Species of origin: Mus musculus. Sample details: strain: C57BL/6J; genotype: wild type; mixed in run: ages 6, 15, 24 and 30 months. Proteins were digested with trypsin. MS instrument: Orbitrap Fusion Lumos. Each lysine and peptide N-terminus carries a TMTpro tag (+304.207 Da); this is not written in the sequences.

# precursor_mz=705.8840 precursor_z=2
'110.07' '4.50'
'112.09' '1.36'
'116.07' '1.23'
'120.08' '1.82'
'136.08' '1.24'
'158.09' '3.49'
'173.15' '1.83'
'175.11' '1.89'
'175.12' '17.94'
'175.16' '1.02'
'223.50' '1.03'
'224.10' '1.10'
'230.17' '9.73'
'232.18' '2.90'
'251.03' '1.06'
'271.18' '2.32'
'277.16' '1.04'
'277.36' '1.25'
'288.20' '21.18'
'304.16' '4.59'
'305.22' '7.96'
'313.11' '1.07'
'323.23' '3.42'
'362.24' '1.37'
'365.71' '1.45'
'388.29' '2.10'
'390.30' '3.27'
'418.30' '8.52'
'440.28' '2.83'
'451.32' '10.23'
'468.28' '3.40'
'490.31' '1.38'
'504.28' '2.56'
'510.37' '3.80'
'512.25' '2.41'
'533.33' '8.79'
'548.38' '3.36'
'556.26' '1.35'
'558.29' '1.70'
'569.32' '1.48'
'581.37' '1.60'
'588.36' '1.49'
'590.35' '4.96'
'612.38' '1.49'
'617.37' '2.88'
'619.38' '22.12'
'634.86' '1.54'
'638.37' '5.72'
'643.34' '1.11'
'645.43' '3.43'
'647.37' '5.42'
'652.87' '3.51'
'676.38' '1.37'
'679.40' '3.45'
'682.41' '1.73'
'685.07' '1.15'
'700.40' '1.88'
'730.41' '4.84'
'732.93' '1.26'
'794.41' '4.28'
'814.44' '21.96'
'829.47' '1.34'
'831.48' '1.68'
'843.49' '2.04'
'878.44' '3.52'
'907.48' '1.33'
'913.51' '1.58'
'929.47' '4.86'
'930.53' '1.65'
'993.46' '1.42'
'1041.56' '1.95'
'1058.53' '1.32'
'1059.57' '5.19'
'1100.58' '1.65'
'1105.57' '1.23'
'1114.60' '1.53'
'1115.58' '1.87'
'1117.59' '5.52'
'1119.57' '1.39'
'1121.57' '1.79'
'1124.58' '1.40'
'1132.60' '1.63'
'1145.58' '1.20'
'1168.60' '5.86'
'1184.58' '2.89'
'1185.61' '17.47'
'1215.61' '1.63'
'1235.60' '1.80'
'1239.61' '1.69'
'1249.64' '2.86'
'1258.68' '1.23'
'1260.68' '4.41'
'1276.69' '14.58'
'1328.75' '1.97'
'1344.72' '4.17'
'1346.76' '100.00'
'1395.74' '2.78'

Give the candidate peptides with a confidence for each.
1) LDNM(ox)LSELR, probability 99%

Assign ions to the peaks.
- 175.12: y1 +R
- 288.20: y2 +L
- 504.28: y4 +SE
- 617.37: y5 +L
- 878.44: y7 +NM(ox)
- 993.46: y8 +D
- 418.30: b1 +L
- 533.33: b2 +D
- 647.37: b3 +N
- 794.41: b4 +M(ox)
- 907.48: b5 +L
- 158.09: y1-NH3
- 271.18: y2-NH3
- 700.40: y6-CH4SO
- 814.44: y7-CH4SO
- 929.47: y8-CH4SO
- 730.41: b4-CH4SO
- 843.49: b5-CH4SO
- 930.53: b6-CH4SO
- 1059.57: b7-CH4SO
- 1105.57: b7-H2O
- 390.30: a1
- 619.38: a3
- 112.09: R-NH3 immonium
- 305.22: whole tag

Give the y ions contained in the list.
y1, y2, y4, y5, y7 and y8.

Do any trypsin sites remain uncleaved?
No.

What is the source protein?
Dystonin (Dst, Q91ZU6), residues 6606 to 6614.

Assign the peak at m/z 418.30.
Ion: b1. m/z: 418.30. Corresponds to the first residue (L), charge 1+.